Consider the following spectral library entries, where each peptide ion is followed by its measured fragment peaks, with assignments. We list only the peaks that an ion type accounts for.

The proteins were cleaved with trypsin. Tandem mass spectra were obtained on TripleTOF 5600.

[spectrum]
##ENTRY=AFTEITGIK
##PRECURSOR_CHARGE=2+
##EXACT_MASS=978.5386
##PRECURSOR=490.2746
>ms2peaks
peak 120.0812 16 [Imm-F]
peak 147.1120 6 [y(1)]
peak 191.1192 20 [a(2)]
peak 219.1112 9 [b(2)]
peak 231.1013 8 [int TE]
peak 260.2019 7 [y(2)]
peak 418.2708 10 [y(4)]
peak 449.2077 4 [b(4)]
peak 481.2776 19 [precursor-H2O^2]
peak 531.3484 17 [y(5)]
peak 660.4000 21 [y(6)]
peak 720.3635 4 [b(7)]
peak 761.4413 100 [y(7)]
peak 890.5090 5 [y(8)-H2O]
Confidence: 0.98

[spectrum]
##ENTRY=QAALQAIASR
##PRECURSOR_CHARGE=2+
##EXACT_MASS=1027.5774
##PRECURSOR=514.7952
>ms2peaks
peak 172.1100 9 [a(2)]
peak 182.0939 7 [b(2)-H2O]
peak 200.1041 12 [b(2)]
peak 245.1227 8 [y(2)-NH3]
peak 253.1265 10 [b(3)-H2O]
peak 254.1181 11 [b(3)-NH3]
peak 262.1465 8 [y(2)]
peak 271.1434 19 [b(3)]
peak 313.1887 14 [int ALQ]
peak 316.1622 7 [y(3)-NH3]
peak 333.1904 30 [y(3)]
peak 366.2112 9 [b(4)-H2O]
peak 367.2022 15 [b(4)-NH3]
peak 384.2259 13 [b(4)]
peak 446.2721 37 [y(4)]
peak 494.2756 7 [b(5)-H2O]
peak 495.2580 13 [b(5)-NH3]
peak 505.7973 77 [precursor-H2O^2]
peak 517.3086 100 [y(5)]
peak 566.2992 23 [b(6)-NH3]
peak 627.3696 5 [y(6)-H2O]
peak 628.3432 23 [y(6)-NH3]
peak 645.3702 83 [y(6)]
peak 679.3702 5 [b(7)-NH3]
peak 749.4373 5 [b(8)-H2O]
peak 758.4597 39 [y(7)]
peak 829.4902 84 [y(8)]
peak 900.5302 13 [y(9)]
Confidence: 0.99

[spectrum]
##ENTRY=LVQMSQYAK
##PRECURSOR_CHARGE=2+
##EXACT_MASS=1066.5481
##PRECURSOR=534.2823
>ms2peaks
peak 185.1658 34 [a(2)]
peak 213.1556 15 [b(2)]
peak 381.2100 21 [y(3)]
peak 428.2132 7 [y(7)^2]
peak 509.2658 8 [y(4)]
peak 596.3019 29 [y(5)]
peak 727.3542 32 [y(6)]
peak 837.3892 10 [y(7)-H2O]
peak 838.3724 33 [y(7)-NH3]
peak 855.4056 100 [y(7)]
peak 921.4623 6 [b(8)]
peak 954.4738 20 [y(8)]
Confidence: 0.99